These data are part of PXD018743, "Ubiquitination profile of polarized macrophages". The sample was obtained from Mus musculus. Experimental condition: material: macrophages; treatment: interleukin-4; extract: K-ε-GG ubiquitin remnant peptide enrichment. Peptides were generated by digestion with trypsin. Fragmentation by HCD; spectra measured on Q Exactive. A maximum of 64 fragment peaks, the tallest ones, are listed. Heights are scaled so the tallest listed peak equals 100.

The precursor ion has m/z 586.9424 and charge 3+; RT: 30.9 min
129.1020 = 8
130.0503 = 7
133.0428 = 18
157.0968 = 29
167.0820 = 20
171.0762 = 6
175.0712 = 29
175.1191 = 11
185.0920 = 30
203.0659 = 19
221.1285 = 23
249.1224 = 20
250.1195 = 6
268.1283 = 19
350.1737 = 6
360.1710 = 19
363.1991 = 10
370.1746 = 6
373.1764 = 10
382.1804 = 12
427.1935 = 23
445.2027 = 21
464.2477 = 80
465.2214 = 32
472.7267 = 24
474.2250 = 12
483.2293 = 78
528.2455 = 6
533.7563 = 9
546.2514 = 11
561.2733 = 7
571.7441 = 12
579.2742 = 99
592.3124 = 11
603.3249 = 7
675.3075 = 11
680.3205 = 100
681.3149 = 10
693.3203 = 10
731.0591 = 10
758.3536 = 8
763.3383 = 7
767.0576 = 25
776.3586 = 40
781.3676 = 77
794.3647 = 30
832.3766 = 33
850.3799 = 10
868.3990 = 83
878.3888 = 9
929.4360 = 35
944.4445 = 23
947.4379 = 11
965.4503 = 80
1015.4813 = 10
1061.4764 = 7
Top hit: DSK(+114.04)TFTPSTTDTSTR
Conf.: very strong, 99%
PTMs: a diglycine remnant of ubiquitin on K3
Molecular formula: C71H115N21O31
Calculated mass: 1757.8068 Da
Intensity explained: 74%
Residues whose order the peaks leave open: D1-S2, S13-T14
Peaks accounted for:
| m/z | ion |
|---|---|
| 157.0968 | internal PS-28 |
| 167.0820 | internal PS-18 |
| 175.0712 | a2 |
| 175.1191 | y1 |
| 185.0920 | internal PS |
| 203.0659 | b2 |
| 221.1285 | internal TF-28 |
| 249.1224 | internal TF |
| 350.1737 | internal TFT |
| 363.1991 | y3 |
| 382.1804 | y7-18^2 |
| 427.1935 | b3-18 |
| 445.2027 | b3 |
| 464.2477 | y4 |
| 474.2250 | y9-18^2 |
| 483.2293 | y9^2 |
| 528.2455 | b4-18 |
| 533.7563 | y10^2 |
| 546.2514 | b4 |
| 579.2742 | y5 |
| 592.3124 | internal K(+114.04)TFT |
| 675.3075 | b5-18 |
| 680.3205 | y6 |
| 693.3203 | b5 |
| 776.3586 | b6-18 |
| 781.3676 | y7 |
| 794.3647 | b6 |
| 850.3799 | y8-18 |
| 868.3990 | y8 |
| 947.4379 | y9-18 |
| 965.4503 | y9 |